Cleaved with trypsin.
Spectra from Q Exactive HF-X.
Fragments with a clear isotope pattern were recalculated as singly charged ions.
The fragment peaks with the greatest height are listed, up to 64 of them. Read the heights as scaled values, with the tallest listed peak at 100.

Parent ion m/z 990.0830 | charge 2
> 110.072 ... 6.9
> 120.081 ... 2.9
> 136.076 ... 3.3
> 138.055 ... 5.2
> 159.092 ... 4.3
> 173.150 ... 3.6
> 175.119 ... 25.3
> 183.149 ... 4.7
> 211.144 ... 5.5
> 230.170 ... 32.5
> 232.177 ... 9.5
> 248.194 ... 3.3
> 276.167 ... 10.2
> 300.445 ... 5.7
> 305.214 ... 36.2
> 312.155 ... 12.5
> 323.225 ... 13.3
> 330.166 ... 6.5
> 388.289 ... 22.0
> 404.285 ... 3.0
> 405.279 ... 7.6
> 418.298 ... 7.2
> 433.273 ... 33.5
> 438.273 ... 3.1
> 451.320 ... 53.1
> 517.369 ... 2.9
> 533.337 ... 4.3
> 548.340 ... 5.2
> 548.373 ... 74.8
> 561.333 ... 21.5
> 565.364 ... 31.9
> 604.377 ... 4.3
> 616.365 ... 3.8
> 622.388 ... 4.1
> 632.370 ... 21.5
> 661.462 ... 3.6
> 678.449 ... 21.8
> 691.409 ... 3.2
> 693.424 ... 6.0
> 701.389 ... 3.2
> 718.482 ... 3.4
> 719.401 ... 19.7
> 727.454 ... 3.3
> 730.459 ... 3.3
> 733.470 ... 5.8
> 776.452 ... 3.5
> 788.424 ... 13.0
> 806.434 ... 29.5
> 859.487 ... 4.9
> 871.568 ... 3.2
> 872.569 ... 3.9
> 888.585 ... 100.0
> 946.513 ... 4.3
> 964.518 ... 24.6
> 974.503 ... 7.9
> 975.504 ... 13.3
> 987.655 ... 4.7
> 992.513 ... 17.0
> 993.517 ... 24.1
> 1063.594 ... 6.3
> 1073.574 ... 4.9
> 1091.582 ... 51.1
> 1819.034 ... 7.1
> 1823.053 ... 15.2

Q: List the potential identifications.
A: (tmtpro)-QQASSWVPLLNK(tmtpro) - confident

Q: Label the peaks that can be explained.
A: 159.09 [Imm-W], 183.15 [int(PL-CO)], 211.14 [int(PL)], 305.21 [whole tag], 405.28 [a1], 433.27 [b1], 438.27 [int(PLLN)], 451.32 [y1], 533.34 [a2], 548.34 [y2-NH3], 561.33 [b2], 565.36 [y2], 604.38 [a3], 632.37 [b3], 678.45 [y3], 691.41 [a4], 701.39 [b4-H2O], 719.40 [b4], 788.42 [b5-H2O], 806.43 [b5], 888.59 [y5], 964.52 [a6], 974.50 [b6-H2O], 987.66 [y6], 992.51 [b6], 1063.59 [a7], 1073.57 [b7-H2O], 1091.58 [b7]